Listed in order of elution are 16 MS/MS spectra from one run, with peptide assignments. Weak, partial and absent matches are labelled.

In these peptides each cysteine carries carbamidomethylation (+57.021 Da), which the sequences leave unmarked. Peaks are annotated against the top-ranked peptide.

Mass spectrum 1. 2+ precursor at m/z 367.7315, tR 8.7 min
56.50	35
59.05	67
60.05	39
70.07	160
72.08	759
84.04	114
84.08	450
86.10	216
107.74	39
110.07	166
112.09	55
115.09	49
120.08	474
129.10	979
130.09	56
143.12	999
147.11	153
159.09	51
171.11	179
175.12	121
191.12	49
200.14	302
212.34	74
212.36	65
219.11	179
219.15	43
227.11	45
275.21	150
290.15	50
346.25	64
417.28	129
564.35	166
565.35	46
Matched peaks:
147.11 → y1
275.21 → y2
346.25 → y3
417.28 → y4
564.35 → y5
171.11 → b2
129.10 → y1-H2O
130.09 → y1-NH3
143.12 → a2
191.12 → internal FA-CO
200.14 → internal AK
219.11 → internal FA
290.15 → internal FAA
72.08 → immonium V
84.08 → immonium K-NH3
120.08 → immonium F
Leading candidate: AVFAAKK 0.90
Modified residues: none
Precursor error: -0.3 ppm
Share of listed intensity explained: 79%
Cleavages seen: 5 of 6
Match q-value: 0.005

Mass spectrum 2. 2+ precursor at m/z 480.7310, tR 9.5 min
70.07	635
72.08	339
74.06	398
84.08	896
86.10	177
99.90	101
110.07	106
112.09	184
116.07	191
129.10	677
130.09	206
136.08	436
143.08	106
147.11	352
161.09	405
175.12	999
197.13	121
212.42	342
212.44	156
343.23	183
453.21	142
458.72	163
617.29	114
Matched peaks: no ion series assigned
Leading candidate: none found

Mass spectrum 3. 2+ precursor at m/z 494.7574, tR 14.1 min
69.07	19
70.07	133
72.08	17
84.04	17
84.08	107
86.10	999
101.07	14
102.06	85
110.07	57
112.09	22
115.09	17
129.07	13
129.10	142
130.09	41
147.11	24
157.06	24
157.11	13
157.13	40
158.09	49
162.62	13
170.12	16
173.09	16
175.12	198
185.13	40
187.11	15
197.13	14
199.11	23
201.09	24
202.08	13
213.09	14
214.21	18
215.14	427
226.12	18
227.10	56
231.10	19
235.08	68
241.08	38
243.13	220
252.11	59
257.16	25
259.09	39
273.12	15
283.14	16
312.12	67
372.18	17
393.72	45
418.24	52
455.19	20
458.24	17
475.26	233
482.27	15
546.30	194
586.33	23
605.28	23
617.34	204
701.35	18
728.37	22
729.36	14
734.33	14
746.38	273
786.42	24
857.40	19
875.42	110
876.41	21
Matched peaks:
175.12 → y1
617.34 → y5
746.38 → y6
875.42 → y7
243.13 → b2
372.18 → b3
157.11 → y1-H2O
158.09 → y1-NH3
728.37 → y6-H2O
857.40 → y7-H2O
215.14 → a2
213.09 → internal ET-H2O
231.10 → internal ET
241.08 → internal EE-H2O
259.09 → internal EE
84.04 → immonium E-H2O
86.10 → immonium L/I
102.06 → immonium E
112.09 → immonium R-NH3
Leading candidate: IEETNLNR 0.60 / something unlisted 0.40

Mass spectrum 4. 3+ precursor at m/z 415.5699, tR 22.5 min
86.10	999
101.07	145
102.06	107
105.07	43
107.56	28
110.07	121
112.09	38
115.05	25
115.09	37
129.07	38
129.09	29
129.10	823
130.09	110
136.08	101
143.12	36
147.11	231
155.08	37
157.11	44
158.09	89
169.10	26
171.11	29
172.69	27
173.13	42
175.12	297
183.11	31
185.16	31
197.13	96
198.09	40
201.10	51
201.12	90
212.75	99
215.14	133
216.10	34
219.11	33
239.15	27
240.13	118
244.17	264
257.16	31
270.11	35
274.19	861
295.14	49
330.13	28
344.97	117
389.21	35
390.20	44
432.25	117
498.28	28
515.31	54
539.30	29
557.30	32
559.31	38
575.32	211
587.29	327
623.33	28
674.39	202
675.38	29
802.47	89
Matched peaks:
175.12 → y1
274.19 → y2
389.21 → y3
575.32 → y5
674.39 → y6
802.47 → y7
171.11 → b2
157.11 → y1-H2O
158.09 → y1-NH3
257.16 → y2-NH3
557.30 → y5-H2O
143.12 → a2
115.05 → internal GG
198.09 → internal SQ-H2O
216.10 → internal SQ
86.10 → immonium L/I
101.07 → immonium Q
112.09 → immonium R-NH3
Leading candidate: LGGSQKVSVDVR 0.95
Modified residues: none
Precursor error: -0.5 ppm
Share of listed intensity explained: 47%
Cleavages seen: 7 of 11
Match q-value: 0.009

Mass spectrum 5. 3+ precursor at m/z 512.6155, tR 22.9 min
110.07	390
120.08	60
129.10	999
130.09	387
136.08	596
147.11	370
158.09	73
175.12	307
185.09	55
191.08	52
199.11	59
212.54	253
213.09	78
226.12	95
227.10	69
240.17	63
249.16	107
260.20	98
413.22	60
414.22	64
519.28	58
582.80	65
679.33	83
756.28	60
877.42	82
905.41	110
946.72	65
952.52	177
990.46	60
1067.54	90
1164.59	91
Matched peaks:
147.11 → y1
260.20 → y2
952.52 → y7
1067.54 → y8
1164.59 → y9
582.80 → y9²⁺
129.10 → b2²⁺
130.09 → y1-NH3
240.17 → b2-NH3
877.42 → b7-NH3
199.11 → internal PE-CO
227.10 → internal PE
120.08 → immonium F
136.08 → immonium Y
Leading candidate: KKDPDFYRPELK 0.80 / something unlisted 0.20

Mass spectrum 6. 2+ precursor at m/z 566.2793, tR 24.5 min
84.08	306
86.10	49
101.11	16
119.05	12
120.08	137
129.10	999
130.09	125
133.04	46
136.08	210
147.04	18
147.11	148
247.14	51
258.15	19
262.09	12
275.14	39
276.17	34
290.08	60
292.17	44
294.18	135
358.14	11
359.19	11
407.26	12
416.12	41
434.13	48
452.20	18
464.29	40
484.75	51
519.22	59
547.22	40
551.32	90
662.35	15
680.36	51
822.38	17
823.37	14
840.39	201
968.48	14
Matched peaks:
147.11 → y1
294.18 → y2
407.26 → y3
464.29 → y4
551.32 → y5
680.36 → y6
840.39 → y7
968.48 → y8
484.75 → y8²⁺
292.17 → b2
452.20 → b3
129.10 → y1-H2O
130.09 → y1-NH3
276.17 → y2-H2O
662.35 → y6-H2O
822.38 → y7-H2O
823.37 → y7-NH3
275.14 → b2-NH3
258.15 → internal SGL
262.09 → internal CE-CO
290.08 → internal CE
434.13 → internal CESG
84.08 → immonium K-NH3
86.10 → immonium L/I
101.11 → immonium K
120.08 → immonium F
133.04 → immonium C(cam)
136.08 → immonium Y
Leading candidate: YKCESGLFK 0.99
Modified residues: only the fixed ones
Precursor error: +0.9 ppm
Share of listed intensity explained: 92%
Cleavages seen: 8 of 8
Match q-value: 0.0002

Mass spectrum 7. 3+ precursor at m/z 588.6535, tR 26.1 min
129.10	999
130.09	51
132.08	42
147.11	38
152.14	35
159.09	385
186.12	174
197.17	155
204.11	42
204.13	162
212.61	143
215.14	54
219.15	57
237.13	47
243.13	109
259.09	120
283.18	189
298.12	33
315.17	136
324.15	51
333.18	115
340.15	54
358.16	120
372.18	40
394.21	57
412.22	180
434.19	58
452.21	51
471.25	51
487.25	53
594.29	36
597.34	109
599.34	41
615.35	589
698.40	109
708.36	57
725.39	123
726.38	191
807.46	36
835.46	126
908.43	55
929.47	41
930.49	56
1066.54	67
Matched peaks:
147.11 → y1
204.13 → y2
333.18 → y3
615.35 → y6
929.47 → y8
1066.54 → y9
599.34 → b5
698.40 → b6
835.46 → b7
129.10 → y1-H2O
130.09 → y1-NH3
186.12 → y2-H2O
315.17 → y3-H2O
597.34 → y6-H2O
725.39 → y7-H2O
726.38 → y7-NH3
215.14 → internal IE-CO
237.13 → internal VH
243.13 → internal IE
259.09 → internal EE
283.18 → internal PGK
324.15 → internal HW
340.15 → internal EEV-H2O
358.16 → internal EEV
372.18 → internal IEE
412.22 → internal PGKE
452.21 → internal HWQ
471.25 → internal IEEV
159.09 → immonium W
Leading candidate: KIEEVVHWQPGKEGK 0.99
Modified residues: none
Precursor error: +1.2 ppm
Share of listed intensity explained: 83%
Cleavages seen: 7 of 14
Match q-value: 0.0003

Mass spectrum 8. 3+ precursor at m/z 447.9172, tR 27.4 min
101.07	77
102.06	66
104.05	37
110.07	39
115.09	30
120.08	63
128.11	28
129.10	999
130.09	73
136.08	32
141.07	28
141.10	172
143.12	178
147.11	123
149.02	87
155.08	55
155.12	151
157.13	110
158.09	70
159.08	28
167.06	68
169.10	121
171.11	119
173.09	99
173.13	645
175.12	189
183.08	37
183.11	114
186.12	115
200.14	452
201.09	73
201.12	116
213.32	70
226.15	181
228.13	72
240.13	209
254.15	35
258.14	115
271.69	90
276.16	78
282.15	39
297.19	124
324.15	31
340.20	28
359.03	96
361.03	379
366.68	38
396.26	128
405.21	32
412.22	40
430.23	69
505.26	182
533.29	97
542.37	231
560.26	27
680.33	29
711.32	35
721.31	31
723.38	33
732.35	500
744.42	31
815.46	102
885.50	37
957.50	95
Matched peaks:
175.12 → y1
405.21 → y3
732.35 → y6
366.68 → y6²⁺
957.50 → y8
201.12 → b2
158.09 → y1-NH3
183.11 → b2-H2O
254.15 → b3-H2O
173.13 → a2
102.06 → immonium E
Leading candidate: TVALPKPTETER 0.65 / something unlisted 0.35

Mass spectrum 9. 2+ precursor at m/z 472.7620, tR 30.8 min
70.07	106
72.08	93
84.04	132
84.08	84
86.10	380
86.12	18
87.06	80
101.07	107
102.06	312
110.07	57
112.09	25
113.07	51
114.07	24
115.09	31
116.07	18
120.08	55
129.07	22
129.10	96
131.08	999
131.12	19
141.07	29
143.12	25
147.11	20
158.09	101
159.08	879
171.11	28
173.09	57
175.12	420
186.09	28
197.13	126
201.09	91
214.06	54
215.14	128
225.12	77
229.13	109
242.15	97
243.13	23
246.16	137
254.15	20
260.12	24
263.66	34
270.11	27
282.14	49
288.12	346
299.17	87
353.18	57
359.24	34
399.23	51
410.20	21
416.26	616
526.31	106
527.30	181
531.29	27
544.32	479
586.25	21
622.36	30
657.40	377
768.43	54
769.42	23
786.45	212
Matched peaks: no ion series assigned
Leading candidate: unidentified

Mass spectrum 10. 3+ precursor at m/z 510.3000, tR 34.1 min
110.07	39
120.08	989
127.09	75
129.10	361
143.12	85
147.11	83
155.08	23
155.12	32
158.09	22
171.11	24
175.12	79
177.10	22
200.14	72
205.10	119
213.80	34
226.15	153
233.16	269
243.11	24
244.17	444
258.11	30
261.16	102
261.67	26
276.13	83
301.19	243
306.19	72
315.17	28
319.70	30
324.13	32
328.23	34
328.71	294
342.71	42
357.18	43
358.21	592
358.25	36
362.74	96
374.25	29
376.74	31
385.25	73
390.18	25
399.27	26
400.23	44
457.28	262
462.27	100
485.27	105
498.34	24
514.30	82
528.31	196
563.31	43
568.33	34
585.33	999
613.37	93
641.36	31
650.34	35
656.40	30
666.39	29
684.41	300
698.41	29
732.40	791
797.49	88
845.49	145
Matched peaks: no ion series assigned
Leading candidate: no confident match

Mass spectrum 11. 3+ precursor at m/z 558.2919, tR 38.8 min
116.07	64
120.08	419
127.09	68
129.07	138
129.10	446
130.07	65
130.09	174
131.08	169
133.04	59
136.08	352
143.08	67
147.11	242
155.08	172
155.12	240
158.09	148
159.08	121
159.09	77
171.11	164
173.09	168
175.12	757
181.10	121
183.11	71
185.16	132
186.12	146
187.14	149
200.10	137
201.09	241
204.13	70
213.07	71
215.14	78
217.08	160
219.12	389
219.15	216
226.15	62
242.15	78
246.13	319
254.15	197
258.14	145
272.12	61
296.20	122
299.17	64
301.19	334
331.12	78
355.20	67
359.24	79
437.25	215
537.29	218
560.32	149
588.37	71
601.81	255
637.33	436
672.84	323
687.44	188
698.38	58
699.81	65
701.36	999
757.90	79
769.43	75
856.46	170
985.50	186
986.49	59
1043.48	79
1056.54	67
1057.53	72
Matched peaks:
175.12 → y1
359.24 → y3
437.25 → y8²⁺
537.29 → y10²⁺
601.81 → y11²⁺
637.33 → y12²⁺
672.84 → y13²⁺
701.36 → y14²⁺
757.90 → y15²⁺
159.08 → b2
158.09 → y1-NH3
769.43 → y7-NH3
856.46 → y8-NH3
985.50 → y9-NH3
1056.54 → y10-NH3
254.15 → b3-H2O
131.08 → a2
200.10 → internal GAA
242.15 → internal LGA
272.12 → internal AAE
Leading candidate: GTLGAAEAESARAEIAR 0.99
Modified residues: none
Precursor error: -0.1 ppm
Share of listed intensity explained: 42%
Cleavages seen: 9 of 16
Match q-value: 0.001

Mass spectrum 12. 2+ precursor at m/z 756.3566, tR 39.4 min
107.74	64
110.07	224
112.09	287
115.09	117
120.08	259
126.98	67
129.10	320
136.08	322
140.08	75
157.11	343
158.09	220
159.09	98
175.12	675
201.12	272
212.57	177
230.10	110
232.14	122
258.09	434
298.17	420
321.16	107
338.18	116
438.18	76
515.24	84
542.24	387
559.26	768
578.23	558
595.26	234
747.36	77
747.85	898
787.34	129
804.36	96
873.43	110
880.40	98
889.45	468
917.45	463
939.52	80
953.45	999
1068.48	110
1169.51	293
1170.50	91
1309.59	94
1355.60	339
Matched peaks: no ion series assigned
Leading candidate: none found

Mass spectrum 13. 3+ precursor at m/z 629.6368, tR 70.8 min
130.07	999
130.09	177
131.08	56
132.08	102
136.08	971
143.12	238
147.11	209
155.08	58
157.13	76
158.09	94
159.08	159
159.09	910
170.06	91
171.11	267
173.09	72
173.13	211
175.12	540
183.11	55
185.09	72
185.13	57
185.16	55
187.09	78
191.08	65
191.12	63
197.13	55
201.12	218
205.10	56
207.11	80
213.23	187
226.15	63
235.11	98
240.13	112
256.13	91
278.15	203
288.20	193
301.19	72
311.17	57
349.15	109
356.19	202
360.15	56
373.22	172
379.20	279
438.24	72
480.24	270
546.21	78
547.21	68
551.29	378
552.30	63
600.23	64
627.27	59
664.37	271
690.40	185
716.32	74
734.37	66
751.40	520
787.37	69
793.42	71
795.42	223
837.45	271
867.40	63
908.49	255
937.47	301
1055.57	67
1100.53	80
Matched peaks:
147.11 → y1
278.15 → y2
379.20 → y3
480.24 → y4
551.29 → y5
664.37 → y6
751.40 → y7
937.47 → y8
1100.53 → y9
171.11 → b2
716.32 → b8
787.37 → b9
130.09 → y1-NH3
734.37 → y7-NH3
240.13 → b3-H2O
311.17 → b4-H2O
627.27 → b7-H2O
143.12 → a2
131.08 → internal AS-CO
155.08 → internal AT-H2O
157.13 → internal IA-CO
159.08 → internal AS
173.09 → internal AT
173.13 → internal SI-CO
183.11 → internal SI-H2O
185.13 → internal IA
201.12 → internal SI
207.11 → internal AY-CO
235.11 → internal AY
136.08 → immonium Y
159.09 → immonium W
Leading candidate: VASASDNAAYWSIATTMK 0.99
Modified residues: none
Precursor error: +0.3 ppm
Share of listed intensity explained: 58%
Cleavages seen: 11 of 17
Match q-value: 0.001

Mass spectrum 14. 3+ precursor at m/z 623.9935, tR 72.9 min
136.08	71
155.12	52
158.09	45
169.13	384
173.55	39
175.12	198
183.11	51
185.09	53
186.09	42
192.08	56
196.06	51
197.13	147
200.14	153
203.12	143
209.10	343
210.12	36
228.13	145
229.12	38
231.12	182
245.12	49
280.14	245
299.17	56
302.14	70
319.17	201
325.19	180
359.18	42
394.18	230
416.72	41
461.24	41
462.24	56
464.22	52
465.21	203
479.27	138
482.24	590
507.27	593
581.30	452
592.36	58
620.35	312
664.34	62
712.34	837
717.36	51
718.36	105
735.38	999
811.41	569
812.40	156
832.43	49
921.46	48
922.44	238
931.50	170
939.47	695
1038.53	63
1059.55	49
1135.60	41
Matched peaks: no ion series assigned
Leading candidate: no peptide assigned

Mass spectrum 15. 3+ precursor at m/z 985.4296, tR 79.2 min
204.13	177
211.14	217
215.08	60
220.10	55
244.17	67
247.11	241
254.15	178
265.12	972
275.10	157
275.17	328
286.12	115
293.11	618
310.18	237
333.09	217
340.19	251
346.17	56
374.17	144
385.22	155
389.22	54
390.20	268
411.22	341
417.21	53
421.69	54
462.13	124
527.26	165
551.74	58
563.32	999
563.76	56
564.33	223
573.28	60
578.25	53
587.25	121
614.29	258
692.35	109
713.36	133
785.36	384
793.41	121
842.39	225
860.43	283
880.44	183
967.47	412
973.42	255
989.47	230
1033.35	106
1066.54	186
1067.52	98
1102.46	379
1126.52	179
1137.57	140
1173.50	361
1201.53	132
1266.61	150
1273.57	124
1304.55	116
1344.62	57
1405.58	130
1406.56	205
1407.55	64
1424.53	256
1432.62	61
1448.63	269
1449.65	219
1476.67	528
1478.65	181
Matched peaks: no ion series assigned
Leading candidate: unassigned

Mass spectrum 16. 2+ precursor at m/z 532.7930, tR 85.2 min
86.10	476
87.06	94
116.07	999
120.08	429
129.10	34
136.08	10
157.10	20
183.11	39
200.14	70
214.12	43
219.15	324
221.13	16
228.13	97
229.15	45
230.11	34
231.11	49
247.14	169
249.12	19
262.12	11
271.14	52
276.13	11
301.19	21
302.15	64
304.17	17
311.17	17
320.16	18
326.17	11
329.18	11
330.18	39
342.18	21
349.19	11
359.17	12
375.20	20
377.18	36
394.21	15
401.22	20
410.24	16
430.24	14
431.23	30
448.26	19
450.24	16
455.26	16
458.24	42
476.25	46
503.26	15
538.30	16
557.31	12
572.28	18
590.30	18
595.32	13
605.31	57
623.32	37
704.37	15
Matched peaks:
116.07 → y1
229.15 → y2
247.14 → b2
394.21 → b3
623.32 → b6
326.17 → y3-NH3
605.31 → b6-H2O
704.37 → b7-H2O
219.15 → a2
595.32 → a6
129.10 → internal GV-CO
157.10 → internal GV
200.14 → internal NL-CO
214.12 → internal VN
221.13 → internal FT-CO
228.13 → internal NL
230.11 → internal TAG
231.11 → internal FT-H2O
249.12 → internal FT
271.14 → internal GVN
302.15 → internal FTA-H2O
320.16 → internal FTA
329.18 → internal TAGV
342.18 → internal AGVN
377.18 → internal FTAG
86.10 → immonium L/I
87.06 → immonium N
120.08 → immonium F
Leading candidate: FVFTAGVNLP 0.60 / something unlisted 0.40

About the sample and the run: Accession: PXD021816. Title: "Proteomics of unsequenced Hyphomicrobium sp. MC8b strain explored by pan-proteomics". Sample: Hyphomicrobium sp. MC8b. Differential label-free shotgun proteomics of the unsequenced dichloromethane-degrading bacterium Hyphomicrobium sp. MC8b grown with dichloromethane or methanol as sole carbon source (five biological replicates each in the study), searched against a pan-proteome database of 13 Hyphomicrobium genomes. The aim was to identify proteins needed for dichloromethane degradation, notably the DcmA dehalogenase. Recorded for this sample: strain: MC8b; material: cells; medium: mineral minimal medium; time: exponential phase; genome: PRJEB40967. The peptides come from proteins digested with trypsin. The experiment used Q Exactive HF as its mass spectrometer.